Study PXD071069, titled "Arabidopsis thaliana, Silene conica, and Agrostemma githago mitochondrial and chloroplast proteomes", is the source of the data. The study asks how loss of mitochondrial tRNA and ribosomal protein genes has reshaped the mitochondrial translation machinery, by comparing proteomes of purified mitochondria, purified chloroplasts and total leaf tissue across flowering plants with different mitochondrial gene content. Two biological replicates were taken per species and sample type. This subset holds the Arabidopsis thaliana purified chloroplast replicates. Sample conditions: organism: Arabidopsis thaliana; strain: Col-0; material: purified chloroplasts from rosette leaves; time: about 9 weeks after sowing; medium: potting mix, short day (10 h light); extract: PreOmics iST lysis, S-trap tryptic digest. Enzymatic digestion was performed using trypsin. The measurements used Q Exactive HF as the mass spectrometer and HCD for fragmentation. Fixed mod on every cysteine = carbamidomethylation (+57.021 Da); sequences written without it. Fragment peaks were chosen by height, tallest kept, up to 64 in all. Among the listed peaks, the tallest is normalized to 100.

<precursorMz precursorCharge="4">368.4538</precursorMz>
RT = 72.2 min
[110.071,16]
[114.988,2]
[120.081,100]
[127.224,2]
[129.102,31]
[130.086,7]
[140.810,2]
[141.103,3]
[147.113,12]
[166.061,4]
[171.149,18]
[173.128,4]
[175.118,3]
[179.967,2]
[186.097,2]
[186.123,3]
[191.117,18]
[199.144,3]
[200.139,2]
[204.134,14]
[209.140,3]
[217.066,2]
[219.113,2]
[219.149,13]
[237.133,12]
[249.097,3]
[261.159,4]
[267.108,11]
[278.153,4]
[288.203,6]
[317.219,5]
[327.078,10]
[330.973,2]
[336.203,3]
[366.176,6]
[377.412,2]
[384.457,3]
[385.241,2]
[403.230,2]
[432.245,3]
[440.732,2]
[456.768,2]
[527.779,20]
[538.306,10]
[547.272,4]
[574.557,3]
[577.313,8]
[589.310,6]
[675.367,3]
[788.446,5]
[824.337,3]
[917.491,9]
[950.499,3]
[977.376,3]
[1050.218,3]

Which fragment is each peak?
147.11 is y1 +K, 204.13 is y2 +G, 317.22 is y3 +L, 432.25 is y4 +D, 547.27 is y5 +D, 675.37 is y6 +K, 788.45 is y7 +L, 917.49 is y8 +E, 527.78 is y9(2+) +H, 577.31 is y10(2+) +V, 219.11 is b2 +AF, 129.10 is y1-H2O, 130.09 is y1-NH3, 186.12 is y2-H2O, 191.12 is a2, 171.15 is int(VV-CO), 199.14 is int(VV), 209.14 is int(VH-CO), 237.13 is int(VH), 249.10 is int(HE-H2O), 267.11 is int(HE), 336.20 is int(VVH), 366.18 is int(VHE), 110.07 is Imm-H, 120.08 is Imm-F

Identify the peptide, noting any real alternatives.
AFVVHELKDDLGK
ID confidence: secure